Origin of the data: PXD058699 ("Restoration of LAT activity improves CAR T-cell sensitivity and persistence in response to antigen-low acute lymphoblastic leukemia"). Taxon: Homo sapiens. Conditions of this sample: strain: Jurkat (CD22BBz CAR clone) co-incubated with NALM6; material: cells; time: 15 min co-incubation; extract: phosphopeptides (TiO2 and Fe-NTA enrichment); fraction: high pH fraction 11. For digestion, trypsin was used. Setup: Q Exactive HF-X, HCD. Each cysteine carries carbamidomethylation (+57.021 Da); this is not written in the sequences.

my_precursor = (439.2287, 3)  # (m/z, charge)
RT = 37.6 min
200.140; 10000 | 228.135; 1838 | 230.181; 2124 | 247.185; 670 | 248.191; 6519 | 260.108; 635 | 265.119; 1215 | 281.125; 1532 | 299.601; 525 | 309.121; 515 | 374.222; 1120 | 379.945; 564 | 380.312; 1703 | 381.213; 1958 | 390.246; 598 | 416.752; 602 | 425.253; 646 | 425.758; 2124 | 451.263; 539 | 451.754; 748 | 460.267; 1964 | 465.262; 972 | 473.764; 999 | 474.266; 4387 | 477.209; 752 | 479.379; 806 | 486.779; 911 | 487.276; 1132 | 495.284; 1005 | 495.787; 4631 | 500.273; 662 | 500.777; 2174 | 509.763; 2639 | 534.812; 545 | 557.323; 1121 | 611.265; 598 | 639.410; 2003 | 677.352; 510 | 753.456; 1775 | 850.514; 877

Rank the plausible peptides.
NLAS[Phospho]PNCVK[Label:2H(4)]PK[Label:2H(4)]
How sure: 99%

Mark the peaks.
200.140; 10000 a2 | 228.135; 1838 b2 | 230.181; 2124 y2-H2O | 247.185; 670 none | 248.191; 6519 y2 | 260.108; 635 CV internal | 265.119; 1215 none | 281.125; 1532 none | 299.601; 525 none | 309.121; 515 none | 374.222; 1120 none | 379.945; 564 none | 380.312; 1703 y3 | 381.213; 1958 none | 390.246; 598 none | 416.752; 602 none | 425.253; 646 none | 425.758; 2124 y7++ | 451.263; 539 none | 451.754; 748 none | 460.267; 1964 y8-H3PO4++ | 465.262; 972 none | 473.764; 999 none | 474.266; 4387 none | 477.209; 752 none | 479.379; 806 y4 | 486.779; 911 none | 487.276; 1132 none | 495.284; 1005 none | 495.787; 4631 y9-H3PO4++ | 500.273; 662 none | 500.777; 2174 none | 509.763; 2639 none | 534.812; 545 none | 557.323; 1121 none | 611.265; 598 none | 639.410; 2003 y5 | 677.352; 510 none | 753.456; 1775 y6 | 850.514; 877 y7

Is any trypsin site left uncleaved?
Count: 0.

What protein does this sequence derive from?
E3 ubiquitin-protein ligase Praja-1 (PJA1, Q8NG27), residues 262 to 272.

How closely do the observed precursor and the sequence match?
Compared with the calculated m/z (439.2275), the error amounts to +2.7 ppm.

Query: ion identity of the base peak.
Peak at m/z 200.140, assigned a2: the first 2 residues (NL), charge 1+, minus CO.